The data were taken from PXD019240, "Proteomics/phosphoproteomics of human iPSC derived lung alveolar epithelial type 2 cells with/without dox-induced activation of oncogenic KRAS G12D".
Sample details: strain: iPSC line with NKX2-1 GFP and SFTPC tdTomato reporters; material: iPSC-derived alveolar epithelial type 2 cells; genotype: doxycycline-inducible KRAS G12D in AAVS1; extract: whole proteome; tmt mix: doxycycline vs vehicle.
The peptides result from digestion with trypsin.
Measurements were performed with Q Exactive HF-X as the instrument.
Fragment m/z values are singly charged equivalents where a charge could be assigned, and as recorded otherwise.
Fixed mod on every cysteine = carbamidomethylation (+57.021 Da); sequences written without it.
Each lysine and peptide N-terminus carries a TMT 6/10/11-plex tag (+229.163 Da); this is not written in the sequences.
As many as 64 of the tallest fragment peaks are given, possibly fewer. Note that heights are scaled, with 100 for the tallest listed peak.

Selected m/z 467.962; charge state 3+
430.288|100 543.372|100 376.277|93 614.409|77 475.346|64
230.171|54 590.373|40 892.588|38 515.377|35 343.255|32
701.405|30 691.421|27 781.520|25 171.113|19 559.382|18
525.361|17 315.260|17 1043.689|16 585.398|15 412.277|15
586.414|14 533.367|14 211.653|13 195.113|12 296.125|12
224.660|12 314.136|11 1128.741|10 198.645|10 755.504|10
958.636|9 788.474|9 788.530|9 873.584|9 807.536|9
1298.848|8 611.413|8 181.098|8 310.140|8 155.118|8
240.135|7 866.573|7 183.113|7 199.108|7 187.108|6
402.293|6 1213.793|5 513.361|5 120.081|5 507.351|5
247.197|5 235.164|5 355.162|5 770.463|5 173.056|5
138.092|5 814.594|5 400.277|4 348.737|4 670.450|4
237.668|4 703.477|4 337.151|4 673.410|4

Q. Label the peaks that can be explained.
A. 376.28 [y1 +K], 475.35 [y2 +V], 590.37 [y3 +D], 691.42 [y4 +T], 788.47 [y5 +P], 343.26 [b1 +I], 430.29 [b2 +S], 543.37 [b3 +L], 614.41 [b4 +A], 673.41 [y4-H2O], 770.46 [y5-H2O], 412.28 [b2-H2O], 525.36 [b3-H2O], 315.26 [a1], 402.29 [a2], 515.38 [a3], 586.41 [a4], 171.11 [internal-PT-CO], 181.10 [internal-PT-H2O], 199.11 [internal-PT], 296.13 [internal-PTD-H2O], 314.14 [internal-PTD], 230.17 [cleaved tag]

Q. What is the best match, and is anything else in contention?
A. ISLAPTDVK
Est. probability: 0.99
Other possibilities: none

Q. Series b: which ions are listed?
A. b1, b2, b3 and b4.

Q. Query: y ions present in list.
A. y1, y2, y3, y4 and y5.

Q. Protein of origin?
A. Ataxin-2-like protein (ATXN2L, Q8WWM7), residues 499 to 507.

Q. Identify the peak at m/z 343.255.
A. For m/z 343.255, the assignment is b1: the first residue (I), charge 1+.